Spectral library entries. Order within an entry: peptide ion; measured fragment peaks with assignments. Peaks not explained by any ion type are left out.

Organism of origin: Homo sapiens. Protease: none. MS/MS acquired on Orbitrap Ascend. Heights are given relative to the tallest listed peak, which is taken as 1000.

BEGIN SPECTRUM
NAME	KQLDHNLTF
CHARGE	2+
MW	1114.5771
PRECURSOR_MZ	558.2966
#m/z	Abundance	Ion
120.08	183	imm(F)
166.09	109	y1
267.13	295	y2
416.72	105	b7-NH3++
549.29	176	precursor-H2O++
549.78	126	precursor-NH3++
622.34	199	b5
719.35	344	b6-NH3
736.37	890	b6
821.46	443	a7
832.43	112	b7-NH3
849.46	1000	b7
922.52	157	a8
932.49	463	b8-H2O
950.51	780	b8
970.46	98	y8-NH3
1115.59	734	precursor
END SPECTRUM
Reliability: near certain

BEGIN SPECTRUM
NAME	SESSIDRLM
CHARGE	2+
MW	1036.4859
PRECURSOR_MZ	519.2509
#m/z	Abundance	Ion
189.09	277	a2
217.08	213	b2
263.14	94	y2
534.27	200	y4
647.36	155	y5
734.39	251	y6
821.42	1000	y7
END SPECTRUM
Reliability: near certain

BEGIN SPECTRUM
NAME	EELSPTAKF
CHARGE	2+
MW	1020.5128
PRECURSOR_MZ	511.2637
#m/z	Abundance	Ion
120.08	74	imm(F)
231.10	168	a2
241.08	134	b2-H2O
259.09	117	b2
294.18	137	y2
354.17	106	b3-H2O
365.22	69	y3
398.24	147	PTAK internal
441.20	175	b4-H2O
563.32	1000	y5
650.35	371	y6
763.44	312	y7
END SPECTRUM
Reliability: near certain